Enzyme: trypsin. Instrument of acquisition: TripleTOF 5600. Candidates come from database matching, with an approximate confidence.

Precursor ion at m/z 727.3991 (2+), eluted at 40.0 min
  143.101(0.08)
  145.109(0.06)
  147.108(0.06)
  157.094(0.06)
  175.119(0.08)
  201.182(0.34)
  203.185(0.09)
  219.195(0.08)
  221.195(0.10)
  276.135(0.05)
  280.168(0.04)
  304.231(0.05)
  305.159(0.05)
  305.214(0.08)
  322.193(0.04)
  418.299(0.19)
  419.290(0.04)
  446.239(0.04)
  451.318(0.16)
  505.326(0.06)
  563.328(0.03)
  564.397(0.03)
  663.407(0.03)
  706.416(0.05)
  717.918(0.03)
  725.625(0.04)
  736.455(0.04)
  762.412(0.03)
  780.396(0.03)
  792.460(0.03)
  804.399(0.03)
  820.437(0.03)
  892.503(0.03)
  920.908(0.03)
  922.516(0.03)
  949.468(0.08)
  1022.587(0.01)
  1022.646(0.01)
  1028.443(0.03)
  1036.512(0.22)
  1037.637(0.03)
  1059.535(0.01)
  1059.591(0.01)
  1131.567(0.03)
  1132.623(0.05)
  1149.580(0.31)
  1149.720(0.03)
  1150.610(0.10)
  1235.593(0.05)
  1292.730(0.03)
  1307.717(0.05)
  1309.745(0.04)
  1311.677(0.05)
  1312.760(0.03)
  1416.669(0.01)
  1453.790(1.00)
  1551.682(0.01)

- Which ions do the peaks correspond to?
  175.119 [y(1)] | 322.193 [y(2)] | 563.328 [y(4)] | 820.437 [y(6)] | 949.468 [y(7)] | 1036.512 [y(8)] | 418.299 [b(1)] | 505.326 [b(2)] | 1132.623 [b(7)] | 305.159 [y(2)-NH3] | 305.214 [cleaved tag]

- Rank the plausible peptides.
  {"(+304.21)-LSEQELQFR": "very high"}